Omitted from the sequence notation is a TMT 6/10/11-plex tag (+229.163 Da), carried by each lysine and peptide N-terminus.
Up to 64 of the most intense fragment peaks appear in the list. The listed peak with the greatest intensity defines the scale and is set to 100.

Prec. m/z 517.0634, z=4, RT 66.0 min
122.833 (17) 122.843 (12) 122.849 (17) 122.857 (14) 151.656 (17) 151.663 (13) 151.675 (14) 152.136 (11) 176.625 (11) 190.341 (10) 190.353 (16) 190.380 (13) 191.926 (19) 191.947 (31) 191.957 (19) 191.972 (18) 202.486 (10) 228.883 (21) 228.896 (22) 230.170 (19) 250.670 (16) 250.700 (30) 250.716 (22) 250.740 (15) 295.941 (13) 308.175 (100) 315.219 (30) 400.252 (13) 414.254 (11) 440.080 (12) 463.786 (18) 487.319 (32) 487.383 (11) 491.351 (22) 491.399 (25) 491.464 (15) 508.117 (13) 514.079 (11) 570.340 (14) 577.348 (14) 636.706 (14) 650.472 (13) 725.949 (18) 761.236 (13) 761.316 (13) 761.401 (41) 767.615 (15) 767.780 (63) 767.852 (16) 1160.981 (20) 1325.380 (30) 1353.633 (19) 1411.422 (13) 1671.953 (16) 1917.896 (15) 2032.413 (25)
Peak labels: 315.22: y3²⁺ | 570.34: y8²⁺ | 725.95: y11²⁺ | 308.18: b3²⁺ | 414.25: b5²⁺ | 463.79: b6²⁺ | 577.35: b8²⁺ | 1671.95: b13-H2O | 230.17: cleaved tag
Ranking:
1. RNDIVVINAPDRPK: probable, 90%
Formula: C85[13C]8H159N25[15N]2O25; Monoisotopic mass: 2064.2210 Da; Share of listed intensity explained: 22%; Bond coverage: 5 of 13; Neutral mass: 2064.224 Da

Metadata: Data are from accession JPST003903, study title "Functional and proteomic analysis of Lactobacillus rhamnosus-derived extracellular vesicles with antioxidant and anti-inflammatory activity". The sample was sourced from Lacticaseibacillus rhamnosus. Sample conditions: strain: BS-Pro-8 (KCTC 15876BP); material: bacterial vesicles (extracellular vesicles and cell-derived vesicles, pooled); method: TMT 6-plex, nano-LC C18, Orbitrap Exploris 480; tmt channels: extracellular vesicles and cell-derived vesicles. Proteolysis: trypsin. Fragmentation | HCD.